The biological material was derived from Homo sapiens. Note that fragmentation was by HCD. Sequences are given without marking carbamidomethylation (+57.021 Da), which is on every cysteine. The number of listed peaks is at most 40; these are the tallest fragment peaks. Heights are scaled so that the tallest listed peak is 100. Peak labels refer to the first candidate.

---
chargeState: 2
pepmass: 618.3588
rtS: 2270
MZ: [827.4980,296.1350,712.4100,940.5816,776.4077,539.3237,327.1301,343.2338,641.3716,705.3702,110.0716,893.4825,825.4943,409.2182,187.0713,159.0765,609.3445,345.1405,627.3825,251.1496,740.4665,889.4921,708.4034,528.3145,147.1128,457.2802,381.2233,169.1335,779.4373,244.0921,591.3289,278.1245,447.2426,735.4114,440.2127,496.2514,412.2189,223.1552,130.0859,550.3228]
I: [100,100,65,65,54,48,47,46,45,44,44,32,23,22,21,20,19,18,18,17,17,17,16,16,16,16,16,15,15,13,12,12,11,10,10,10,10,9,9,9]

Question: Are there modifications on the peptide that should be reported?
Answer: No, none to report.

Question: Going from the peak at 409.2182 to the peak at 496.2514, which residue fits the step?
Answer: gap=87.0332; residue=serine (S); residue mass=87.0320

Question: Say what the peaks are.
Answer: 147.11 y(1) +K, 343.23 y(3) +PV, 457.28 y(4) +N, 528.31 y(5) +A, 627.38 y(6) +V, 740.47 y(7) +L, 827.50 y(8) +S, 940.58 y(9) +L, 539.32 y(10)^2 +H, 159.08 b(2) +TG, 296.14 b(3) +H, 409.22 b(4) +L, 496.25 b(5) +S, 708.40 b(7) +LV, 779.44 b(8) +A, 893.48 b(9) +N, 447.24 b(9)^2, 130.09 y(1)-NH3, 278.12 b(3)-H2O, 591.33 b(6)-H2O, 381.22 a(4), 223.16 int. HL-CO, 251.15 int. HL, 110.07 imm H

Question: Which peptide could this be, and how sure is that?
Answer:
- TGHLSLVANPVK, firm

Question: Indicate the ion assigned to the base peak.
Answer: The peak at m/z 827.4980 is the ion y(8), which here means the last 8 residues (SLVANPVK), charge 1+.